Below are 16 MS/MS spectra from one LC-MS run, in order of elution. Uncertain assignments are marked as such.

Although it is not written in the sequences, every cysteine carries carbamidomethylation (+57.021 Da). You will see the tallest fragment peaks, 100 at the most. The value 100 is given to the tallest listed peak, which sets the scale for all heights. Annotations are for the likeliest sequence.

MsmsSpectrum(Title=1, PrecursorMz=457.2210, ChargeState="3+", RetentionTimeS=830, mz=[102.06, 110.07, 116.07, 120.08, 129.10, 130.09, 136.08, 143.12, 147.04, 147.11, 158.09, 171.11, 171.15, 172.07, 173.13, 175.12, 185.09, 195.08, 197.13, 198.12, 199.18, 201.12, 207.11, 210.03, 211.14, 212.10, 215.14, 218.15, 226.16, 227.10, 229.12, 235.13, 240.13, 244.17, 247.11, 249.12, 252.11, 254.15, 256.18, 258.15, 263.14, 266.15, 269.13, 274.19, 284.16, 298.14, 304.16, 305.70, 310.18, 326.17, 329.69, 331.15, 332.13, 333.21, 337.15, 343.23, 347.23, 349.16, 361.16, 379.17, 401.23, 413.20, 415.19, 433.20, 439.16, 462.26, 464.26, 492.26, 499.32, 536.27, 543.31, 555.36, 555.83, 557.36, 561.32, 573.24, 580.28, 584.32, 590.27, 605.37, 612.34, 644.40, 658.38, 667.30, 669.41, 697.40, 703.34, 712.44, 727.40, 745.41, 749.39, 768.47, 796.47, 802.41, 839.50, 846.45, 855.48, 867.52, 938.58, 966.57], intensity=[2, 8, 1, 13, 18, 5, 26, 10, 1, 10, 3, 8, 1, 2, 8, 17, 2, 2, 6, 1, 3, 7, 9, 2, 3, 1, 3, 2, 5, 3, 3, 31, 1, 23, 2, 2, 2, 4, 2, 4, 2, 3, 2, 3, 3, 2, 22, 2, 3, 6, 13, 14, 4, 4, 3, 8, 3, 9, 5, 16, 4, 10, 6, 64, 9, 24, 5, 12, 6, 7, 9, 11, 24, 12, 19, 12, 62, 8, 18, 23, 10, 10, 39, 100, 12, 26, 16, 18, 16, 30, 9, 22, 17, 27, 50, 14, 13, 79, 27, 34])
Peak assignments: nothing assigned
ID: no peptide assigned

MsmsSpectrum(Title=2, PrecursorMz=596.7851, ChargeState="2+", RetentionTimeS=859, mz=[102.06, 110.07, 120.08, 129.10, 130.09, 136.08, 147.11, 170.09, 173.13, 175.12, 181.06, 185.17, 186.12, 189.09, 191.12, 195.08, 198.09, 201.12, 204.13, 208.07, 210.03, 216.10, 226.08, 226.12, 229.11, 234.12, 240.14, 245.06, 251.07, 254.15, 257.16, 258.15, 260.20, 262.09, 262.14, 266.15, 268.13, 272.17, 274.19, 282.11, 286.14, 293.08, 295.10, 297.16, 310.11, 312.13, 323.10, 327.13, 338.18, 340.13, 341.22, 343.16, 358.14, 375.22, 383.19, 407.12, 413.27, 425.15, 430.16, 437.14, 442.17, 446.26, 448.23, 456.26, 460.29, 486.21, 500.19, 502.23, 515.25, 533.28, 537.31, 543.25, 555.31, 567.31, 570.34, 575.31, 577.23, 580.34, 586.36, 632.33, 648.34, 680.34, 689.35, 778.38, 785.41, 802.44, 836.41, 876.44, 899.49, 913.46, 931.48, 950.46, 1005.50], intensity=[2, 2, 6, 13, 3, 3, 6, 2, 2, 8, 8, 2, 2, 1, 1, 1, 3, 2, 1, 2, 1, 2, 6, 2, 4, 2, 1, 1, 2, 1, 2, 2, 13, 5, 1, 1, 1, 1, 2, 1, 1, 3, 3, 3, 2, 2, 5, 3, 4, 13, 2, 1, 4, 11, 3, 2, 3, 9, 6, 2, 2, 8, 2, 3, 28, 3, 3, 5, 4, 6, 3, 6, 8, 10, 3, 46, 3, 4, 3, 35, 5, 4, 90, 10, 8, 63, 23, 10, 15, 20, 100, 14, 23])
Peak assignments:
y1 +R	175.12
y2 +V	274.19
y4 +SV	460.29
y5 +D	575.31
y7 +NI	802.44
y8 +E	931.48
b2 +NM[Oxidation]	262.09
y2-NH3	257.16
y7-NH3	785.41
b2-CH4SO	198.09
b2-NH3	245.06
b3-CH4SO	327.13
NID internal	343.16
Imm-E	102.06
ID: NM[Oxidation]ENIDSVVR
Estimated confidence: favoured
Not ruled out: nothing close
Likely interfering peptide: ENNFGGEADLK, charge 2, m/z 597.28; its peaks: y1 147.11, y2 260.20, b3 358.14, y3 375.22, y4 446.26, y6 632.33, y7 689.35, y8 836.41, y9 950.46

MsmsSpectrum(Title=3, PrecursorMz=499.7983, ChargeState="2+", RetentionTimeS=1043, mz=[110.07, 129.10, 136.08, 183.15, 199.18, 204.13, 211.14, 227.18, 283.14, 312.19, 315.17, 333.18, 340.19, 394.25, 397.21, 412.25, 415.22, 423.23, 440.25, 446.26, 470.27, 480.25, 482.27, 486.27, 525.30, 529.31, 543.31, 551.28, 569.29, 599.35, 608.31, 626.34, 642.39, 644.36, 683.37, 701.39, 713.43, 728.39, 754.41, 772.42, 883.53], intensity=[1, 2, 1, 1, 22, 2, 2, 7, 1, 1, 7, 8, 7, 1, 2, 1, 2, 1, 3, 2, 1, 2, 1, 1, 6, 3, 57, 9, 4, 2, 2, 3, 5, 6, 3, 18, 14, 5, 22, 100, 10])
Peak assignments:
y6	644.36
y7 +G	701.39
y8 +A	772.42
b2 +II	227.18
y1-H2O	129.10
y6-H2O	626.34
y7-H2O	683.37
y8-H2O	754.41
a2	199.18
LEP internal	340.19
ID: IIAGSLEPAK
Estimated confidence: uncertain
Not ruled out: nothing close

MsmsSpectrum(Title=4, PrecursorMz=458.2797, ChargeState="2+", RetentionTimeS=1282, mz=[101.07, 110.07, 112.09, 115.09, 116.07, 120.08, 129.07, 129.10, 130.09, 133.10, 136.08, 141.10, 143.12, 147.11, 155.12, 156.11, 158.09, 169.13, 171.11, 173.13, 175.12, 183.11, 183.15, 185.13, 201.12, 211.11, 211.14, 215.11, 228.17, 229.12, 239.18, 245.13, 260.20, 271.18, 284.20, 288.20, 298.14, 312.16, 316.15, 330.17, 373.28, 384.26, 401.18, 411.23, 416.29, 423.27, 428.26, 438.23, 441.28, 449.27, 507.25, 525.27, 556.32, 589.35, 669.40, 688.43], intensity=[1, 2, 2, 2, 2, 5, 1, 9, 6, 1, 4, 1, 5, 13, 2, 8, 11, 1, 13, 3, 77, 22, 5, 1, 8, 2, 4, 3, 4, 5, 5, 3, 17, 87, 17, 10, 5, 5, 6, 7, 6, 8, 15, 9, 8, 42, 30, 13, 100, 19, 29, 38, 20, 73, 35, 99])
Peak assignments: nothing assigned
ID: unidentified

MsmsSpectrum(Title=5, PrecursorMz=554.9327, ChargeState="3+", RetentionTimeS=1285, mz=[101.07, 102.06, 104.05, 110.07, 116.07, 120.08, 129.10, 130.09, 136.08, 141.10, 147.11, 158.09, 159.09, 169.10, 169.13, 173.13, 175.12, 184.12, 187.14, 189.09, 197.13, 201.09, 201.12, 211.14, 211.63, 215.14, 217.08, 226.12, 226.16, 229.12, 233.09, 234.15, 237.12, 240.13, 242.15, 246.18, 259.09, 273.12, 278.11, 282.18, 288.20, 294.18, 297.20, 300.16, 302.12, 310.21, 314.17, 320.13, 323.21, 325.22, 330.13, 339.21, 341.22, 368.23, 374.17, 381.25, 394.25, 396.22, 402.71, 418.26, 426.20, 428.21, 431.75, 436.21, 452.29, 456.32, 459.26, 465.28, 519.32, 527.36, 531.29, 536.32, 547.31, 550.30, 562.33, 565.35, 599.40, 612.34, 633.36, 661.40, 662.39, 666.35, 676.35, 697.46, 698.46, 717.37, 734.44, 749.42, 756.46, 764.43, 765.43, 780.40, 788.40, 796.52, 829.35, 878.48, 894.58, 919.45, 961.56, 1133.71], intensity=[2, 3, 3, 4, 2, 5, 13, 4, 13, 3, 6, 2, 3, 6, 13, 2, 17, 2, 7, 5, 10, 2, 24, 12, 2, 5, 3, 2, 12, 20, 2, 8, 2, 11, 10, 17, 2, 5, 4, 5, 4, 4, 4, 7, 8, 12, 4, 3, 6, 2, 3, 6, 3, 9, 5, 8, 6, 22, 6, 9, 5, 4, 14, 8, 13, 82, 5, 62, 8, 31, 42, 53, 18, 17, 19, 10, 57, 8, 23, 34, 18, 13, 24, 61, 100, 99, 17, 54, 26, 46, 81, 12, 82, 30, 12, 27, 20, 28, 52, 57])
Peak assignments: nothing assigned
ID: not identified

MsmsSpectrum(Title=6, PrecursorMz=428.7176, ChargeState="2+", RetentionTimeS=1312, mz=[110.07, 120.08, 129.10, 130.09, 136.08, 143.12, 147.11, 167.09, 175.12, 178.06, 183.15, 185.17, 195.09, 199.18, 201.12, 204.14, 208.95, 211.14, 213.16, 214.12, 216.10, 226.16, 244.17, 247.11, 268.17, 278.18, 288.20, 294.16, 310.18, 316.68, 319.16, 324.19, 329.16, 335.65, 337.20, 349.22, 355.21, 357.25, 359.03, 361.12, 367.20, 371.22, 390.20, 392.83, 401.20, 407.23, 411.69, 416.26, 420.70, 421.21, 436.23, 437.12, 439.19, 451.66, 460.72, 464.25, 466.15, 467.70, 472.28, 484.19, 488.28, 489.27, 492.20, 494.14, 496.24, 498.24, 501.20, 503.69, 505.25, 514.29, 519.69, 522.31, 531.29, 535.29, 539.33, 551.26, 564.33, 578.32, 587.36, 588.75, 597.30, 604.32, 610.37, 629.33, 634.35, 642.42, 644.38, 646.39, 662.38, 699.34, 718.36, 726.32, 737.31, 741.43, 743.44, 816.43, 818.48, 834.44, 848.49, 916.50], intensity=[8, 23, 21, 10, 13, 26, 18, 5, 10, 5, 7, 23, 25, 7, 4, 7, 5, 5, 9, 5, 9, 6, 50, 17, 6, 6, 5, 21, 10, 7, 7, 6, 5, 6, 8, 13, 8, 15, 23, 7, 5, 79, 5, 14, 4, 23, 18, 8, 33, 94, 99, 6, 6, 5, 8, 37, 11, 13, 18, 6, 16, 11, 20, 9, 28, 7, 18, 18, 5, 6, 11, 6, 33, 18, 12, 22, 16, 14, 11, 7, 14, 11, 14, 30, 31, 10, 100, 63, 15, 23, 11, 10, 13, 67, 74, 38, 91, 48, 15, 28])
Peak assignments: nothing assigned
ID: none found

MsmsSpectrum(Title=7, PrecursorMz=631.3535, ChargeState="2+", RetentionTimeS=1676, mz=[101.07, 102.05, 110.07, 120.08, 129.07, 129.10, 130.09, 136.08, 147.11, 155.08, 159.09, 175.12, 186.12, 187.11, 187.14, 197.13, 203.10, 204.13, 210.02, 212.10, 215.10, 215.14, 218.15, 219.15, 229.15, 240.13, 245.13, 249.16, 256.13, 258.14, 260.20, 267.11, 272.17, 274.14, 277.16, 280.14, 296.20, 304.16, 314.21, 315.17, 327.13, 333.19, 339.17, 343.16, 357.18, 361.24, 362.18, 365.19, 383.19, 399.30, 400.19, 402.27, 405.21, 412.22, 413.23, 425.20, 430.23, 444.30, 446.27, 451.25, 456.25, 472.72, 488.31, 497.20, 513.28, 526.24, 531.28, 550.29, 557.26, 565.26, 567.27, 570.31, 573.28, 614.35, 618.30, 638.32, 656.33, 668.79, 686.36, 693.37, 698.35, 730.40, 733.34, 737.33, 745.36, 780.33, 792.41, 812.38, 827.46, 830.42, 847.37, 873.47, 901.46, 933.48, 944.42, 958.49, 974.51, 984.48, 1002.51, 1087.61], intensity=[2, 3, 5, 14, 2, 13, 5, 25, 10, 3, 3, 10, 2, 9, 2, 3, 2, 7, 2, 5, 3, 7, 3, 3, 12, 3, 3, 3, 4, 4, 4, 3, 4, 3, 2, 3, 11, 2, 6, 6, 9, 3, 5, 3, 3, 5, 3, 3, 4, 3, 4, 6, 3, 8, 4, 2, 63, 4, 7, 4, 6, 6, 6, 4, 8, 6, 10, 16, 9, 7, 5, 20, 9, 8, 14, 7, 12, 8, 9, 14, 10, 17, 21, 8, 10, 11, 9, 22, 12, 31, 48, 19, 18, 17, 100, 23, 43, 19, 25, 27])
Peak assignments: nothing assigned
ID: no reliable match

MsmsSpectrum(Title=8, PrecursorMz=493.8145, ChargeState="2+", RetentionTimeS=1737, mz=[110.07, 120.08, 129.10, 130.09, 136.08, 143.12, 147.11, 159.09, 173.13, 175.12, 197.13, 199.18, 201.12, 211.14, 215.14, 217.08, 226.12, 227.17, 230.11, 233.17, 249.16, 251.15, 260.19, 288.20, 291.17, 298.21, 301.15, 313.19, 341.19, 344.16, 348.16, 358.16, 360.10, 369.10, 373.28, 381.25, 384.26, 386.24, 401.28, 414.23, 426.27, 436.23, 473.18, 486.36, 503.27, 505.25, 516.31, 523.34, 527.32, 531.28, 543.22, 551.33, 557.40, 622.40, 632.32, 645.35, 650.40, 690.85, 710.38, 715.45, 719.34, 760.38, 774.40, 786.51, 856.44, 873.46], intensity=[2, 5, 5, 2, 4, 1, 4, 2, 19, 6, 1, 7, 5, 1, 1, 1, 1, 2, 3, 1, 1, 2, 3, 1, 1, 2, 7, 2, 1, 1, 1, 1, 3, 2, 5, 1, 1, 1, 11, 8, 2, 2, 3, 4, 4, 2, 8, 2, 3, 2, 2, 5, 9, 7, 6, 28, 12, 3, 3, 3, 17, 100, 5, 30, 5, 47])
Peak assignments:
y1 +K	147.11
y2 +L	260.19
y3 +L	373.28
y4 +I	486.36
y5 +A	557.40
y7 +TQ	786.51
b2 +SI	201.12
y1-H2O	129.10
y1-NH3	130.09
a2	173.13
ID: SITQAILLK
Estimated confidence: probable
Not ruled out: nothing close
Precursor error: -2.8 ppm
Explained intensity: 19%
From protein: Uncharacterized protein (PPAR00522_LOCUS17243, A0A7S0YKQ4)

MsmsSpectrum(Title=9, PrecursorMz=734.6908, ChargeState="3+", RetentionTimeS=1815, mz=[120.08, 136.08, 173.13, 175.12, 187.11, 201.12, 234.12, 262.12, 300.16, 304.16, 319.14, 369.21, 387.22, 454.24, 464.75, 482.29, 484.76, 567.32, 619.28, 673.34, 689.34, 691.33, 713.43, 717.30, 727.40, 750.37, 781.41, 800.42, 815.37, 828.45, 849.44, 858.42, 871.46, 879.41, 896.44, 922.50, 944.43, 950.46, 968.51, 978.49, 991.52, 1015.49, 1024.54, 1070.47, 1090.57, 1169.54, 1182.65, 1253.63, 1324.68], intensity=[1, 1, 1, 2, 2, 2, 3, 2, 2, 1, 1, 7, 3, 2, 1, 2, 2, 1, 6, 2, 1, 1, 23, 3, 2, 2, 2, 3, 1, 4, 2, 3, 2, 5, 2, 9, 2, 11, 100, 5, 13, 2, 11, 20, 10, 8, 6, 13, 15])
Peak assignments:
y6	713.43
y7 +D	828.45
y8 +Y	991.52
y9 +V	1090.57
y10 +Y	1253.63
y11 +A	1324.68
b2 +NF	262.12
b3 +G	319.14
a2	234.12
PNNK internal	454.24
PNNKL internal	567.32
Imm-F	120.08
Imm-Y	136.08
ID: NFGAGMSGGVAYVYDPNNKLK
Estimated confidence: probable
Not ruled out: nothing close
Precursor error: -3.2 ppm
Explained intensity: 28%

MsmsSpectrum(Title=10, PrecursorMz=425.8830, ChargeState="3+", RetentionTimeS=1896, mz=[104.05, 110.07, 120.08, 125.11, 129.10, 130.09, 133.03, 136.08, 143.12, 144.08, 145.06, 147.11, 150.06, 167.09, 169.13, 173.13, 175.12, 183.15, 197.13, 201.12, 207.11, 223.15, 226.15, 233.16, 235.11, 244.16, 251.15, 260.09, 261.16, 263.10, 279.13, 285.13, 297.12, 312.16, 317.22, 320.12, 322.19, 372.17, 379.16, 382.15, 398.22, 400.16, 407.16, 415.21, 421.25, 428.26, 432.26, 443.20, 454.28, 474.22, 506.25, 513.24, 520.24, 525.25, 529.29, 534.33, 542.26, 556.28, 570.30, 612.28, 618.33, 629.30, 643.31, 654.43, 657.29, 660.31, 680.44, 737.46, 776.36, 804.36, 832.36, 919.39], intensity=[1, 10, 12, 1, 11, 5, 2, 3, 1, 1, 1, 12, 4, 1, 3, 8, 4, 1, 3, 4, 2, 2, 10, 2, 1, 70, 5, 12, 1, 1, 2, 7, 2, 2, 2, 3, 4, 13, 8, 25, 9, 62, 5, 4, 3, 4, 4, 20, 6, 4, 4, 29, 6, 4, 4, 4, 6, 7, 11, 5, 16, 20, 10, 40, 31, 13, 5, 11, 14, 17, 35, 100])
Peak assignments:
y1 +K	147.11
y2 +P	244.16
y7	660.31
b2 +KP	226.15
b6	776.36
y1-H2O	129.10
y1-NH3	130.09
Imm-M	104.05
ID: KPRSM[Oxidation]CGAAGPK
Estimated confidence: outside chance
Not ruled out: nothing close

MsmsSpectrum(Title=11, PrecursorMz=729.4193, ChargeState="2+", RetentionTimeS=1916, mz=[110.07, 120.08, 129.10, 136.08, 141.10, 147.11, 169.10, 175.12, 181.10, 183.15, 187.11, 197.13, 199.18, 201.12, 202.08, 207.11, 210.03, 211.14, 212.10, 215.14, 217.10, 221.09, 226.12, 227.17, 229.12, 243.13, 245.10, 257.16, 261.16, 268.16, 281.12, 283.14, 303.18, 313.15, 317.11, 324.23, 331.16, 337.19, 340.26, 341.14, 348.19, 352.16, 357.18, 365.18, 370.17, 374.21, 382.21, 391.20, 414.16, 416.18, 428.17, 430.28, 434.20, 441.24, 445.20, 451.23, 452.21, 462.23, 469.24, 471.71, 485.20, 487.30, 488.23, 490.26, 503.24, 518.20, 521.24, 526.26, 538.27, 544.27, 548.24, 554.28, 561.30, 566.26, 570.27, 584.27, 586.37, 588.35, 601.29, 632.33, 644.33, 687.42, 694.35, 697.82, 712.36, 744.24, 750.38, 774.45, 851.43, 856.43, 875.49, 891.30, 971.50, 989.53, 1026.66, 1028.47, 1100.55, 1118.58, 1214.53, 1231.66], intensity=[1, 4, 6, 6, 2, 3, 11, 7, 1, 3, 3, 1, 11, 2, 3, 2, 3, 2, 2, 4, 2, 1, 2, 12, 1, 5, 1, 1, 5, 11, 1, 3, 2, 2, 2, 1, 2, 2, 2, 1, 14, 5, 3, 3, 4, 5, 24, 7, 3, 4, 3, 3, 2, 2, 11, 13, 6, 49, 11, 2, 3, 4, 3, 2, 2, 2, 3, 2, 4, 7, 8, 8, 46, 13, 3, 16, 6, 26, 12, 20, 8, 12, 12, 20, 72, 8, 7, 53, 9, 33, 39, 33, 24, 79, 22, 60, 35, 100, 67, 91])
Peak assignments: nothing assigned
ID: none found

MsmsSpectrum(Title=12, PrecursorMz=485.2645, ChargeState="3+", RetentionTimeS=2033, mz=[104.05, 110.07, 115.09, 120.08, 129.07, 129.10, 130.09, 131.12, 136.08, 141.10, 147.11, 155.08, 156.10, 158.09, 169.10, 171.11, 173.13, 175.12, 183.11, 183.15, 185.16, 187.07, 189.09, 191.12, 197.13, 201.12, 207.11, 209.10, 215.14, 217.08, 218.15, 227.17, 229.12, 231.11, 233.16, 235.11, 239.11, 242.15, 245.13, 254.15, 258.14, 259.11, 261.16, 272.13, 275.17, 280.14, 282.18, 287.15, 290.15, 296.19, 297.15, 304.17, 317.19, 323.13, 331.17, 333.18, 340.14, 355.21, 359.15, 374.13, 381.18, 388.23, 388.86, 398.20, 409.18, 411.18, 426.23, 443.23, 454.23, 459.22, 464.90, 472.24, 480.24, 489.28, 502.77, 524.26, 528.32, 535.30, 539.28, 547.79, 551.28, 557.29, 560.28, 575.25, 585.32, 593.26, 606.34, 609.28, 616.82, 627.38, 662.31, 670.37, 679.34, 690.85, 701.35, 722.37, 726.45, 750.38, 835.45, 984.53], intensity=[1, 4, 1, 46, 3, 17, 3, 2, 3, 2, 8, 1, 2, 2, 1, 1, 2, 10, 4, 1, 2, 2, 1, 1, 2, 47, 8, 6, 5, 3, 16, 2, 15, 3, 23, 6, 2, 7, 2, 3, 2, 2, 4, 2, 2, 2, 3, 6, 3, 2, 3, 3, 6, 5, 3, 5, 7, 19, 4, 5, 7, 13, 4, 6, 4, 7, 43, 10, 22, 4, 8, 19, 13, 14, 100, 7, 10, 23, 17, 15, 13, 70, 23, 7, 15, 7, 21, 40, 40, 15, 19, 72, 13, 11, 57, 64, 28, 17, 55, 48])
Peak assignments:
y1 +K	147.11
y2 +A	218.15
y3 +H	355.21
y5 +MA	557.29
y6 +I	670.37
y9 +NSL	984.53
b2 +DL	229.12
y1-H2O	129.10
y1-NH3	130.09
y10-H2O²⁺	547.79
a2	201.12
AHA internal	280.14
MAH internal	340.14
MAHA internal	411.18
Imm-M	104.05
Imm-H	110.07
ID: DLLQNSLIMAHAK
Estimated confidence: probable
Not ruled out: nothing close
Precursor error: -2.9 ppm
Explained intensity: 26%
From protein: Glycylpeptide N-tetradecanoyltransferase (PPAR00522_LOCUS17394, A0A7S0VEK5)

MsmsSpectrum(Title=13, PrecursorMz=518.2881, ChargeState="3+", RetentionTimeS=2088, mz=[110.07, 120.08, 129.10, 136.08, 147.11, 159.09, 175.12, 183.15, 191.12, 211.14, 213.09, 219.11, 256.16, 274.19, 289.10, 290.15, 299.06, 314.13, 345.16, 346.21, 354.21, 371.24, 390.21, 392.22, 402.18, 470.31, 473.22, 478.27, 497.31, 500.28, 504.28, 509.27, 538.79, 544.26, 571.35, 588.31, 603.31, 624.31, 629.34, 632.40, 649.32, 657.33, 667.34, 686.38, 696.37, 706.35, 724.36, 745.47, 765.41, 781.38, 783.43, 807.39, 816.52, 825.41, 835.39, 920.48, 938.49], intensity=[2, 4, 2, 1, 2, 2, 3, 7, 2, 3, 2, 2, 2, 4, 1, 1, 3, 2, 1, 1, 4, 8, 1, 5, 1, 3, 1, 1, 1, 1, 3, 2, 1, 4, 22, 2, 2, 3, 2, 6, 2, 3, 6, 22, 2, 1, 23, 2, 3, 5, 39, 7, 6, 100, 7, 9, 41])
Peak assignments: nothing assigned
ID: none found

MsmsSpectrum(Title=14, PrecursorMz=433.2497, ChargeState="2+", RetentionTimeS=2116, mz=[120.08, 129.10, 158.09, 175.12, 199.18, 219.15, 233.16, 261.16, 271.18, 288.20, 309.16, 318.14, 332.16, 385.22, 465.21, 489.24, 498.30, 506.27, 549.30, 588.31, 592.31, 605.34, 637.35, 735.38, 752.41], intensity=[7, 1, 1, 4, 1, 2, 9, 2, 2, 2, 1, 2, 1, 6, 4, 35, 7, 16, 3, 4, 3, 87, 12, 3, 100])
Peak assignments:
y1 +R	175.12
y5	605.34
y6 +F	752.41
b2 +LF	261.16
b5 +IAM[Oxidation]	592.31
y1-NH3	158.09
y5-NH3	588.31
y6-NH3	735.38
a2	233.16
AM[Oxidation]V internal	318.14
IAM[Oxidation] internal	332.16
Imm-F	120.08
ID: LFIAM[Oxidation]VR
Estimated confidence: favoured
Not ruled out: nothing close

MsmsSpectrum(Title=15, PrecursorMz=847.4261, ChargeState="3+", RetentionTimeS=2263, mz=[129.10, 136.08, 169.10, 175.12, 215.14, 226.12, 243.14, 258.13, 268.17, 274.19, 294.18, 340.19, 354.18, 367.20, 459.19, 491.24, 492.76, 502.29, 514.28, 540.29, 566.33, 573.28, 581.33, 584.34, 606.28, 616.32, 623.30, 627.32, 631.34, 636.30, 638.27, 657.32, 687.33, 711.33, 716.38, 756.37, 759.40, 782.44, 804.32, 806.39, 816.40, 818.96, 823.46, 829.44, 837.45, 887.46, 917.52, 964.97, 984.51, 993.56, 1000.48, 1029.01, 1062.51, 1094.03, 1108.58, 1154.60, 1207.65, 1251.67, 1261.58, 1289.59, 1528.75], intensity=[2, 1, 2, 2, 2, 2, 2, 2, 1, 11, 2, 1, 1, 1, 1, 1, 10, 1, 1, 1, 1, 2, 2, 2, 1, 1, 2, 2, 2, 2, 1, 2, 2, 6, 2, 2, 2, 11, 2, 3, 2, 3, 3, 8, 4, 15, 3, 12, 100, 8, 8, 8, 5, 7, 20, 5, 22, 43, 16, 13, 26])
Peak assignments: nothing assigned
ID: not identified

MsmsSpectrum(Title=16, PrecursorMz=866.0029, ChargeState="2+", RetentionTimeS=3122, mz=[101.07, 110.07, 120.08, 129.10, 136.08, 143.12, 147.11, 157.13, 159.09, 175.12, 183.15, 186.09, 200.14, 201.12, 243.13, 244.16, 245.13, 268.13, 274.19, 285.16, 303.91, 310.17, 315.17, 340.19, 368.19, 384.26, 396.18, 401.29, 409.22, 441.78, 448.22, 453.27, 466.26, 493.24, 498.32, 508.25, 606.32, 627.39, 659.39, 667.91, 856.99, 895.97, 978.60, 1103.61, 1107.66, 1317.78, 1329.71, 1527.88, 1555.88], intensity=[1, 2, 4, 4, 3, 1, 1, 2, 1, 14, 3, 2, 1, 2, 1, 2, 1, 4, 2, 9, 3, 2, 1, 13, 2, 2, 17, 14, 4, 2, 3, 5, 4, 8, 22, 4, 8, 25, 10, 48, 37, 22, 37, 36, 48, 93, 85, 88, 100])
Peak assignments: nothing assigned
ID: unidentified

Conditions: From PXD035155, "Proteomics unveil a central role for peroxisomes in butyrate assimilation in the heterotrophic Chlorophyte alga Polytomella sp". Biological source: Polytomella sp. SAG 198.80. Sample conditions: strain: SAG 198.80; material: cells; medium: HBP medium with butyrate (1 gC/L); time: exponential growth phase. Digested with trypsin. Data acquired on Q Exactive HF.